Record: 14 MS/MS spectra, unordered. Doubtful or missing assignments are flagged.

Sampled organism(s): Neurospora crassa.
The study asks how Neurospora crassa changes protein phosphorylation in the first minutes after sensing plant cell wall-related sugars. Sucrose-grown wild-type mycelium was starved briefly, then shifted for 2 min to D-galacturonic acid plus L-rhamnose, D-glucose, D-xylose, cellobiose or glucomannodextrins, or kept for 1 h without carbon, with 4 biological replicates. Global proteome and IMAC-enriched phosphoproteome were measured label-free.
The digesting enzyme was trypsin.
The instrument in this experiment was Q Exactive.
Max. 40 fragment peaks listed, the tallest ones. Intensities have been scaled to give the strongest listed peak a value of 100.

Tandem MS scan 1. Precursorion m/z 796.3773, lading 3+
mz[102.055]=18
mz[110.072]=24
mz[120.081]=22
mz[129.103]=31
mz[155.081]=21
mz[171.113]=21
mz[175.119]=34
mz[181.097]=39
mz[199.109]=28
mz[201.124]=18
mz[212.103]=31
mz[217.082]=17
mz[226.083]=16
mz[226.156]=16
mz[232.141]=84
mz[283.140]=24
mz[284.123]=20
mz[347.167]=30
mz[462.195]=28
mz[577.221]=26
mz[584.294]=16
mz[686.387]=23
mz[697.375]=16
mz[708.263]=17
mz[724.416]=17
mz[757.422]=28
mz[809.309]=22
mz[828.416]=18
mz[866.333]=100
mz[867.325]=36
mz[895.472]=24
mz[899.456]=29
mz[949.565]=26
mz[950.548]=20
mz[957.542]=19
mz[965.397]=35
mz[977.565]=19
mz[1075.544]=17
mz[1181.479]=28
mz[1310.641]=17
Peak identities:
y_1 +R	175.119
y_2 +G	232.141
y_3 +D	347.167
y_4 +D	462.195
y_5 +D	577.221
y_6 +M	708.263
y_7 +T	809.309
y_8 +G	866.333
y_9 +V	965.397
y_11 +SE	1181.479
b_2^2 +KK	129.103
b_8	895.472
b_10-H2O	1075.544
int(PT-CO)	171.113
int(PT-H2O)	181.097
int(PT)	199.109
int(IS)	201.124
int(SE)	217.082
Imm-E	102.055
ID: KKS[Phospho]ISSLAPTISEVGTMDDDGR, speculative or KKSISS[Phospho]LAPTISEVGTMDDDGR, speculative or KKSIS[Phospho]SLAPTISEVGTMDDDGR, speculative
Same sequence; the site is what is uncertain.

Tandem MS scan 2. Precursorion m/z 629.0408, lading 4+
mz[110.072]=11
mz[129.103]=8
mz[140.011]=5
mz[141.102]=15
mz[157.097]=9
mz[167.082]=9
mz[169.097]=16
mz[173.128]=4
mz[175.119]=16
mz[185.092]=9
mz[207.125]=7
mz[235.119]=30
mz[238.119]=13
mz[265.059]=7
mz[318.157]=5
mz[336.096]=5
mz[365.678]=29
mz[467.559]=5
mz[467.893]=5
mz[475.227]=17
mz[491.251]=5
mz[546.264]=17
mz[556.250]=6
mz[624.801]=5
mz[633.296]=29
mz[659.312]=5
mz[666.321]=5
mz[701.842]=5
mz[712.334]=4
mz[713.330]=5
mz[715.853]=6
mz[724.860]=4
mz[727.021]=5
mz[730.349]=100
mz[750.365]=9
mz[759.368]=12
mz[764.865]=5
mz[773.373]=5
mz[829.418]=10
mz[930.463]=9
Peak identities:
y_1 +R	175.119
y_5	475.227
y_5^2	238.119
y_6 +A	546.264
y_7 +S	633.296
y_8 +P	730.349
y_8^2	365.678
y_9 +V	829.418
y_10 +T	930.463
b_2 +AP	169.097
b_3 +S[Phospho]	336.096
y_8-H2O	712.334
a_2	141.102
int(PS-CO)	157.097
int(PS-H2O)	167.082
int(PS)	185.092
int(PH-CO)	207.125
int(PH)	235.119
int(PS[Phospho])	265.059
Imm-H	110.072
ID: APS[Phospho]PSRTEGEKEPHTVPSAGGGER, fair or APSPS[Phospho]RTEGEKEPHTVPSAGGGER, speculative
Same sequence; the site is what is uncertain.

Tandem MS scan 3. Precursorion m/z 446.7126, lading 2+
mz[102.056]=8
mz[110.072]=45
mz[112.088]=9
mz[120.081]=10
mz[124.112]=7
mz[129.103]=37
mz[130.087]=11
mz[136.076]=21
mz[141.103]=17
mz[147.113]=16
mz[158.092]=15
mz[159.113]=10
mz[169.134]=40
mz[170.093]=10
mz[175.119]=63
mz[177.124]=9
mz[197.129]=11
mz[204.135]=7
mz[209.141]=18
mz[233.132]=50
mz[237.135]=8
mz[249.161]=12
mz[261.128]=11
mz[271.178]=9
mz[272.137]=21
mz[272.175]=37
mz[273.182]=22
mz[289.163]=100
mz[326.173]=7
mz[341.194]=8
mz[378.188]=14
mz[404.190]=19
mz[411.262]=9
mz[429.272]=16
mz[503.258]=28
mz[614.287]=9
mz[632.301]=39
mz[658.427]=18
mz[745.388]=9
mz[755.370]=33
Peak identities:
y_1 +R	175.119
y_2 +N	289.163
y_3 +D	404.190
y_4 +V	503.258
y_5 +E	632.301
y_6 +L	745.388
b_2 +M[Oxidation]L	261.128
y_1-NH3	158.092
y_2-NH3	272.137
y_5-H2O	614.287
b_2-CH4SO	197.129
b_3-CH4SO	326.173
a_2	233.132
Imm-E	102.056
Imm-R-NH3	112.088
ID: M[Oxidation]LEVDNR, firm
Mods: oxidation on M1; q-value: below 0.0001

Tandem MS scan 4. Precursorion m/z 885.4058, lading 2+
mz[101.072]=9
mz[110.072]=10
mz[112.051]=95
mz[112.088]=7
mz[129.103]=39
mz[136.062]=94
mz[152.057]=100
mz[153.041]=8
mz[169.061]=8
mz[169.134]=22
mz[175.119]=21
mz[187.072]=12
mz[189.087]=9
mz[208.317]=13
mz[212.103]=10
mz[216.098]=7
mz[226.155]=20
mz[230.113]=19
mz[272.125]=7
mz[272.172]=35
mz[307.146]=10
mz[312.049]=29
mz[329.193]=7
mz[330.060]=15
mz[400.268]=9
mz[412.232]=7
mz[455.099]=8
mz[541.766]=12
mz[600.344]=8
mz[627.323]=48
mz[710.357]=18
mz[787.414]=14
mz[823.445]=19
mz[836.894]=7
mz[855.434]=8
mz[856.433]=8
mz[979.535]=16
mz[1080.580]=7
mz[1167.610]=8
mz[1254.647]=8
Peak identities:
y_1 +R	175.119
y_2 +P	272.172
y_3 +G	329.193
y_6 +PSN	627.323
b_2 +ST	189.087
y_7-H3PO4	710.357
y_8-H3PO4	823.445
y_10-H3PO4	979.535
y_11-H3PO4	1080.580
y_12-H3PO4	1167.610
y_13-H3PO4	1254.647
b_3-H2O	272.125
Imm-Q	101.072
Imm-R-NH3	112.088
ID: STTQSSTGVIT[Phospho]PSNGPR, firm
Mods: phosphorylation on T11; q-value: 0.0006

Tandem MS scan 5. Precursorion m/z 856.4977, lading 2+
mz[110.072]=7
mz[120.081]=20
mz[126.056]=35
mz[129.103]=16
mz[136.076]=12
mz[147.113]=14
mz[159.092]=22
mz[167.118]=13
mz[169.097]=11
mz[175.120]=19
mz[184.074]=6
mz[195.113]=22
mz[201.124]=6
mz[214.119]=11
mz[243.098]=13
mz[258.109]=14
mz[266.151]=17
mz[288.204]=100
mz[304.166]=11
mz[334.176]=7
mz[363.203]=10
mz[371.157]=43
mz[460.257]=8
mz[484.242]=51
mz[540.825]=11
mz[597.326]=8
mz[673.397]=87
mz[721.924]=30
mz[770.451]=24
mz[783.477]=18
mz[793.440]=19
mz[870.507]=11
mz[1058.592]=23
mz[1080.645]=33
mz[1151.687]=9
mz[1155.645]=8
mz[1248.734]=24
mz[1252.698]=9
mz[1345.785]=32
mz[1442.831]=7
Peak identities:
y_1 +R	175.120
y_2 +L	288.204
y_7	783.477
y_8 +S	870.507
y_10 +PL	1080.645
y_10^2	540.825
y_11 +A	1151.687
y_12 +P	1248.734
y_13 +P	1345.785
y_13^2	673.397
y_14 +P	1442.831
y_14^2	721.924
y_15^2 +P	770.451
int(PP-CO)	167.118
int(PA)	169.097
int(PP)	195.113
int(LS)	201.124
int(PPA)	266.151
int(PPPA)	363.203
int(PPPPA)	460.257
ID: ATPPPPAPLSPGLIDLR, good
Mods: none; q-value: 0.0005

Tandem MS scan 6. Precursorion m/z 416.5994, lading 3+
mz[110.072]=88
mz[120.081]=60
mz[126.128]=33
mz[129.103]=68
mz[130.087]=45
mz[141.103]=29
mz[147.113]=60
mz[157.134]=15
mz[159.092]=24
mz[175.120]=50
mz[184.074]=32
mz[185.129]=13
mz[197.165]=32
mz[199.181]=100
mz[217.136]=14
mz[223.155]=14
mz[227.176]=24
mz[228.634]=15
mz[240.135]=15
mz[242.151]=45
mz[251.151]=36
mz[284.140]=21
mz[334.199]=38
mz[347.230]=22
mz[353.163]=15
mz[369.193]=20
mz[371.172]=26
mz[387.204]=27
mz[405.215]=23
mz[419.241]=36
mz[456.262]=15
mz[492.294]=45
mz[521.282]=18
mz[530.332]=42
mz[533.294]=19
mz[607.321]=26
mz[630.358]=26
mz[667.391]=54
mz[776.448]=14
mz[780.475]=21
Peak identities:
y_1 +K	147.113
y_5	530.332
y_6 +H	667.391
y_6^2	334.199
y_7 +L	780.475
b_2 +LL	227.176
y_1-H2O	129.103
y_1-NH3	130.087
a_2	199.181
int(LAG)	242.151
Imm-H	110.072
ID: LLAGLLHLGNVK, good
Mods: none; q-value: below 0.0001

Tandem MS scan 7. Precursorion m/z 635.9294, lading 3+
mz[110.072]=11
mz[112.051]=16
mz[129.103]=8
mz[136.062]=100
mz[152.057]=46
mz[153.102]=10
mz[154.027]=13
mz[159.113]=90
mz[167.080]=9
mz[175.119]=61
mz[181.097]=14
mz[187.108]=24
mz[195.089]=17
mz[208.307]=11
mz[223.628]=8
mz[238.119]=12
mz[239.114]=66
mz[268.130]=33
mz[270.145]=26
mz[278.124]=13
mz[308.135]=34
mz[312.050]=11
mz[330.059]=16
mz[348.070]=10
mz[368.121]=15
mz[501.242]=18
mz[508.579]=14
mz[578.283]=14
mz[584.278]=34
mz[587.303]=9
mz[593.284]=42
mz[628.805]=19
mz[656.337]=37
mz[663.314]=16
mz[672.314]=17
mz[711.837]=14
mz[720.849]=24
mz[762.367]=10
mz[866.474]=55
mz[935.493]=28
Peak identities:
y_1 +R	175.119
y_3^2 +RD	223.628
b_2 +SV	187.108
b_3 +T[Phospho]	368.121
y_9-H3PO4^2	501.242
y_11-H3PO4^2	593.284
y_12-H3PO4^2	628.805
y_13-H3PO4^2	672.314
y_14-H3PO4^2	720.849
b_3-H3PO4	270.145
a_2	159.113
ID: SVT[Phospho]PSAPSS[Phospho]VTNGDRDR, tentative or SVT[Phospho]PSAPSSVT[Phospho]NGDRDR, speculative or S[Phospho]VTPSAPSS[Phospho]VTNGDRDR, speculative or SVT[Phospho]PSAPS[Phospho]SVTNGDRDR, speculative
Same sequence; the site is what is uncertain.

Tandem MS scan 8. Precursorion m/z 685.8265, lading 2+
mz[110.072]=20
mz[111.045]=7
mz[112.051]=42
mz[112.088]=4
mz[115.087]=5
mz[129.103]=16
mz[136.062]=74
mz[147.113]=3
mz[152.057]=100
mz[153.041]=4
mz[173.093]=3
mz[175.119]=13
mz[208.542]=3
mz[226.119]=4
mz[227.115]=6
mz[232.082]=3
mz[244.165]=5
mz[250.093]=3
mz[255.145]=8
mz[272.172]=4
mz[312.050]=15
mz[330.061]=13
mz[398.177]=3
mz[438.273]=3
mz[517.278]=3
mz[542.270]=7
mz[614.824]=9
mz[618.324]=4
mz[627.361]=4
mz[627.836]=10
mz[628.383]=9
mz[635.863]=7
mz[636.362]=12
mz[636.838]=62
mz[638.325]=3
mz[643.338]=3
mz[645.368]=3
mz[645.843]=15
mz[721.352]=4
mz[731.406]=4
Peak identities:
y_1 +R	175.119
y_2 +P	272.172
y_5 +GST	517.278
y_6 +T	618.324
y_7 +L	731.406
y_2-NH3	255.145
b_2-NH3	227.115
b_5-H3PO4	542.270
precursor-H3PO4^2	636.838
Imm-R-NH3	112.088
ID: SRTNT[Phospho]LTGSTPR, tentative or SRT[Phospho]NTLTGSTPR, speculative or S[Phospho]RTNTLTGSTPR, speculative
Same sequence; the site is what is uncertain.

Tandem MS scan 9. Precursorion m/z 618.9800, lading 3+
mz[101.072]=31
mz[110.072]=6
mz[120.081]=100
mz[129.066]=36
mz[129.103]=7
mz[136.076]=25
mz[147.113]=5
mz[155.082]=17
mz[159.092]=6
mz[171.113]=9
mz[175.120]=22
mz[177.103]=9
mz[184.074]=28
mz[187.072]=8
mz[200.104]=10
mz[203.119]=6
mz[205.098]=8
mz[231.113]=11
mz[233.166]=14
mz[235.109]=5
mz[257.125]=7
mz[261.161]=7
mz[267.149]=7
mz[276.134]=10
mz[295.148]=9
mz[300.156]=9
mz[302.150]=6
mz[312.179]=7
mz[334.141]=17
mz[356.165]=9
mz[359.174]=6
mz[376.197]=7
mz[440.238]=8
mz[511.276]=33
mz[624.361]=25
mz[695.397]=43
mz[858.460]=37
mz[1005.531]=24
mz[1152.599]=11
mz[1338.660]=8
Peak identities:
y_1 +R	175.120
y_2 +H	312.179
y_3 +Q	440.238
y_4 +A	511.276
y_5 +I	624.361
y_6 +A	695.397
y_7 +Y	858.460
y_8 +F	1005.531
y_9 +F	1152.599
y_11 +GE	1338.660
b_2 +GA	129.066
b_3 +A	200.104
b_4 +G	257.125
a_2	101.072
int(LG)	171.113
int(GF-CO)	177.103
int(GE)	187.072
int(GF)	205.098
int(FL-CO)	233.166
int(YA)	235.109
int(FL)	261.161
int(AGF)	276.134
int(LGE)	300.156
int(GEF)	334.141
Imm-H	110.072
Imm-F	120.081
Imm-Y	136.076
ID: GAAGFLGEFFYAIAQHR, firm
Mods: none; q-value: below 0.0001

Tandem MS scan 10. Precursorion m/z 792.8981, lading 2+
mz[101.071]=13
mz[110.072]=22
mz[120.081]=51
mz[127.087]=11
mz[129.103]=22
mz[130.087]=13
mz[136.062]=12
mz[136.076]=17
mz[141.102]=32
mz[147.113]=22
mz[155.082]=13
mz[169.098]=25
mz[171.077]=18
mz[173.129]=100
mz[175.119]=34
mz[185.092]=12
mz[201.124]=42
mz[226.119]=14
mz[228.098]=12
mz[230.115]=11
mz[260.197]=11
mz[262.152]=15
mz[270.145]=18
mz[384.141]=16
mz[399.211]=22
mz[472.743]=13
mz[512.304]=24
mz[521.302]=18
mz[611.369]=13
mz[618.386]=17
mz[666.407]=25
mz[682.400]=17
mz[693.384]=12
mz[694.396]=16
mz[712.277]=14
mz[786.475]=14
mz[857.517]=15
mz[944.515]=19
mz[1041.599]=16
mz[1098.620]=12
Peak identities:
y_1 +K	147.113
y_2 +L	260.197
y_6	618.386
b_2 +SI	201.124
y_1-H2O	129.103
y_1-NH3	130.087
y_8-H3PO4	786.475
y_9-H3PO4	857.517
y_11-H3PO4	1041.599
y_11-H3PO4^2	521.302
y_12-H3PO4	1098.620
b_3-H2O	270.145
a_2	173.129
ID: SISTGPSAS[Phospho]VSASLLK, good or SISTGPSASVS[Phospho]ASLLK, speculative
Same sequence; the site is what is uncertain.
Mods: phosphorylation on S9; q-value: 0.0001

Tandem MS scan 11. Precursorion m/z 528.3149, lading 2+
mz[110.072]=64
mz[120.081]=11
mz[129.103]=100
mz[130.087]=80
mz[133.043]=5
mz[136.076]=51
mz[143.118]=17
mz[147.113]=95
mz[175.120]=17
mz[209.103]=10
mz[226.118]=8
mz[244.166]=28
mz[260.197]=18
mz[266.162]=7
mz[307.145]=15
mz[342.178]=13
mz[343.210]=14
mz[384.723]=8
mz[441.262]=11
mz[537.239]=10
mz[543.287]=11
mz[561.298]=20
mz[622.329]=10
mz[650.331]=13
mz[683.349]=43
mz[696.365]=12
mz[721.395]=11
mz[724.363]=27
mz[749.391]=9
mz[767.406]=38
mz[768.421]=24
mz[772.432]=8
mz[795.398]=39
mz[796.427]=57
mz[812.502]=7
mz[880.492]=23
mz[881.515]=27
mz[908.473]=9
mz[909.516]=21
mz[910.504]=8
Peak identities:
y_1 +K	147.113
y_2 +I	260.197
y_7	812.502
b_6	683.349
b_6^2	342.178
b_7 +L	796.427
b_8 +I	909.516
y_1-H2O	129.103
y_1-NH3	130.087
b_2-H2O	226.118
ID: DKARPDLIK, firm
Mods: none; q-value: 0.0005

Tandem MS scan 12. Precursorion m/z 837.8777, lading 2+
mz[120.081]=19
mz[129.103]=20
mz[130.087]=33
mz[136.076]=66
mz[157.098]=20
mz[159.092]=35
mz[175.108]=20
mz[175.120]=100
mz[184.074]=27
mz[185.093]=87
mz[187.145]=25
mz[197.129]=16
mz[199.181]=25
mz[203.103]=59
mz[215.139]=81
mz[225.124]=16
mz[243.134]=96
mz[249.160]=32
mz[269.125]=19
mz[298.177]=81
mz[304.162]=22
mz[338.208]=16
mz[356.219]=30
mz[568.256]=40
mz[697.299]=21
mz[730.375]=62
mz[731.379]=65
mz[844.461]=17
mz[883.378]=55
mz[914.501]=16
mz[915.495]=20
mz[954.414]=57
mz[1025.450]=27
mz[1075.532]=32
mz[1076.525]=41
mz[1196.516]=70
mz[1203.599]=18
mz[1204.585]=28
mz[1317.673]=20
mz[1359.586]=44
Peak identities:
y_1 +R	175.120
y_4 +FMD	568.256
y_5 +E	697.299
y_6 +W	883.378
y_7 +A	954.414
y_8 +A	1025.450
y_10 +GN	1196.516
y_11 +Y	1359.586
b_2 +TT	203.103
b_2-H2O	185.093
b_3-H2O	298.177
a_2	175.108
int(TI-CO)	187.145
int(TI-H2O)	197.129
int(TI)	215.139
Imm-F	120.081
Imm-Y	136.076
Imm-W	159.092
ID: TTIYGNAAWEFMDR, firm
Mods: none; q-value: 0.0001

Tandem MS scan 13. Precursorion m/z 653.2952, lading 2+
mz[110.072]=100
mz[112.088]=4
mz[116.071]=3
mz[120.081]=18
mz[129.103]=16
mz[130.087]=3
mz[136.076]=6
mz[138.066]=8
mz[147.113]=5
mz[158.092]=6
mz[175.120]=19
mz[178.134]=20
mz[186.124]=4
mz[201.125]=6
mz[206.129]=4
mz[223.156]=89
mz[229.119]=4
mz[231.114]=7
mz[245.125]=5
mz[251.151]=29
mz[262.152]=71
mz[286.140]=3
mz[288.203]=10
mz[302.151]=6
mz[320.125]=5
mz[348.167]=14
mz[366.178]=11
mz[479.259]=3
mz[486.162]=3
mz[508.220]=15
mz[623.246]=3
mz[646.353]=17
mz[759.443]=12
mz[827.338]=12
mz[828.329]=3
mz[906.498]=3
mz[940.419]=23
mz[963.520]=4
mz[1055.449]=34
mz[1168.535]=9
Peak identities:
y_1 +R	175.120
y_2 +S	262.152
y_4 +MD	508.220
y_5 +D	623.246
y_7 +GF	827.338
y_8 +L	940.419
y_9 +D	1055.449
y_10 +I	1168.535
b_2 +HI	251.151
b_3 +D	366.178
b_4 +L	479.259
y_1-NH3	158.092
y_2-NH3	245.125
b_3-H2O	348.167
a_2	223.156
int(ID-CO)	201.125
int(ID)	229.119
int(DLG)	286.140
int(GFD)	320.125
Imm-H	110.072
Imm-R-NH3	112.088
Imm-F	120.081
ID: HIDLGFDMDSR, firm
Mods: none; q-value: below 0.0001

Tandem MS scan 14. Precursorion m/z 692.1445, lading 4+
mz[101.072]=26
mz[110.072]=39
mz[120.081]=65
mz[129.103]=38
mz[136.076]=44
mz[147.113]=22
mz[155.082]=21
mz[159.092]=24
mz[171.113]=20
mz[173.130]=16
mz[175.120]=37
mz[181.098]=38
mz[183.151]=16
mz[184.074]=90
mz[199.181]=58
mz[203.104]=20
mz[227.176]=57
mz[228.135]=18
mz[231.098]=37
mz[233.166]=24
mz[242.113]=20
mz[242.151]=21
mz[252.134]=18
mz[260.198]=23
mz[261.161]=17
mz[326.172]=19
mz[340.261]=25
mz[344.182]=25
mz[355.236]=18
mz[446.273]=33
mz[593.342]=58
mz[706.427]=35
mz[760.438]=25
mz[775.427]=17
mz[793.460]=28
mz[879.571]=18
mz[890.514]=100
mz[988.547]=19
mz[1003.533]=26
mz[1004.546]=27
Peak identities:
y_1 +R	175.120
y_4 +SLA	446.273
y_5 +F	593.342
y_6 +L	706.427
y_7 +S	793.460
y_8 +P	890.514
b_2 +LL	227.176
b_3 +L	340.261
b_8	879.571
a_2	199.181
int(PG)	155.082
int(LN)	228.135
int(LF-CO)	233.166
int(PGS)	242.113
int(LQ)	242.151
int(LF)	261.161
int(LLQ)	355.236
Imm-Q	101.072
Imm-F	120.081
ID: LLLLQLNALTPTAPGSASNPSLFSLAR, good
Mods: none; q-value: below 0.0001